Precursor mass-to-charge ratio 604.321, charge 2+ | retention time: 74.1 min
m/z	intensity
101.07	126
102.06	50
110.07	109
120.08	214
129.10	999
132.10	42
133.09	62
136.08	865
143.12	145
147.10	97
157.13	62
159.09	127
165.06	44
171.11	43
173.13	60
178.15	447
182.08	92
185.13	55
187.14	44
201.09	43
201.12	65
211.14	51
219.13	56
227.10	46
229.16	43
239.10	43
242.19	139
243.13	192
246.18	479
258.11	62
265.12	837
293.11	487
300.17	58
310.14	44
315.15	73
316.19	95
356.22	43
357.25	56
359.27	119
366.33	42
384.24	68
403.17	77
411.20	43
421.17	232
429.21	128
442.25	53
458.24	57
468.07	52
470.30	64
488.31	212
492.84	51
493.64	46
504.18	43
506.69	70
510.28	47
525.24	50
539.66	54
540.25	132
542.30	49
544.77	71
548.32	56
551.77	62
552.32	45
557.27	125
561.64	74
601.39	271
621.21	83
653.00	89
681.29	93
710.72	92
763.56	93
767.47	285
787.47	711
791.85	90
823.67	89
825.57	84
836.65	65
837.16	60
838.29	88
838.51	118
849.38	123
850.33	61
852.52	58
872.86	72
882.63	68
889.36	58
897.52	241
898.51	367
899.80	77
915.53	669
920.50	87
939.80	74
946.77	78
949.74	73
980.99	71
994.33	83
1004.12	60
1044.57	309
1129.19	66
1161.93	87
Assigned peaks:
| m/z | ion |
|---|---|
| 101.07 | imm(Q) |
| 102.06 | imm(E) |
| 136.08 | imm(Y) |
| 159.09 | imm(W) |
| 229.16 | y2-NH3 |
| 242.19 | int. IK |
| 243.13 | int. LE |
| 246.18 | y2 |
| 258.11 | int. EQ |
| 265.12 | a2 |
| 293.11 | b2 |
| 300.17 | int. WL |
| 315.15 | int. QW |
| 356.22 | int. LEI |
| 359.27 | y3 |
| 403.17 | b3-H2O |
| 411.20 | int. WLE-H2O |
| 421.17 | b3 |
| 429.21 | int. WLE |
| 470.30 | y4-H2O |
| 488.31 | y4 |
| 542.30 | int. WLEI |
| 557.27 | int. EQWL |
| 601.39 | y5 |
| 787.47 | y6 |
| 849.38 | b6 |
| 897.52 | y7-H2O |
| 898.51 | y7-NH3 |
| 915.53 | y7 |
| 1044.57 | y8 |
Proposed sequence: YEQWLEIKV - 99%
PTMs: none
Formula: C58H86N12O16
Monoisotopic mass: 1206.6285 Da
Explained intensity: 53%
Bond coverage: 7 of 8
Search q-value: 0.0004
From protein: SURP and G-patch domain-containing protein 1 (SUGP1, Q8IWZ8)
Position in protein: 172-180
Taxon: Homo sapiens
Neutral mass: 1206.627 Da
Residues the ladder does not order: K8-V9

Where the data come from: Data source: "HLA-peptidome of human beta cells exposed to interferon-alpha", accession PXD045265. In terms of species, the sample is from Homo sapiens. Conditions of this sample: strain: ECN90 beta-cell line; material: pancreatic beta cells; treatment: interferon-alpha; fraction: even HPLC fractions pool. The spectra come from peptides that were not subjected to protease digestion. Instrument | Q Exactive HF.